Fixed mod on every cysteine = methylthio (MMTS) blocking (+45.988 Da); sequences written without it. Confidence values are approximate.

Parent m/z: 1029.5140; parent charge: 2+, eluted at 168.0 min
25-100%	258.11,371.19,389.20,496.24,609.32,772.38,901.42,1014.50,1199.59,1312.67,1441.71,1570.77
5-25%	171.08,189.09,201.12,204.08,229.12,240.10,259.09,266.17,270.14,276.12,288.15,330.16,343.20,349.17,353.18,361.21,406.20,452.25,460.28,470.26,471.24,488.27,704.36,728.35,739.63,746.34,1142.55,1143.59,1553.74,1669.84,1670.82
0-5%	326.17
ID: TSSLVEELGQIEYIFSDK, probability 0.99
Mods: none
Elemental formula: C92H144N20O33
Monoisotopic mass: 2057.0205 Da
Error: -3.4 ppm
From protein: Phospholipid-transporting ATPase DRS2 (DRS2, P39524)
Location: 544-561
Measured neutral mass: 2057.013 Da
Ion assignments: 349.17 y3, 496.24 y4, 609.32 y5, 772.38 y6, 901.42 y7, 1014.50 y8, 1199.59 y10, 1312.67 y11, 1441.71 y12, 1570.77 y13, 1669.84 y14, 189.09 b2, 276.12 b3, 389.20 b4, 488.27 b5, 1553.74 y13-NH3, 171.08 b2-H2O, 258.11 b3-H2O, 371.19 b4-H2O, 470.26 b5-H2O, 361.21 a4, 460.28 a5, 201.12 internal-SL, 229.12 internal-VE, 259.09 internal-EE, 270.14 internal-SSL-H2O, 288.15 internal-SSL, 406.20 internal-IEY, 471.24 internal-LVEE

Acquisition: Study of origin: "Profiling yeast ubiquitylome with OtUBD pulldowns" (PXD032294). Sample source (organism): Saccharomyces cerevisiae. Experimental condition: material: whole cell lysate, affinity pulldown eluate; medium: YPD; time: mid-exponential phase. The sample was digested using trypsin. The mass spectrometer used for acquisition was Q Exactive.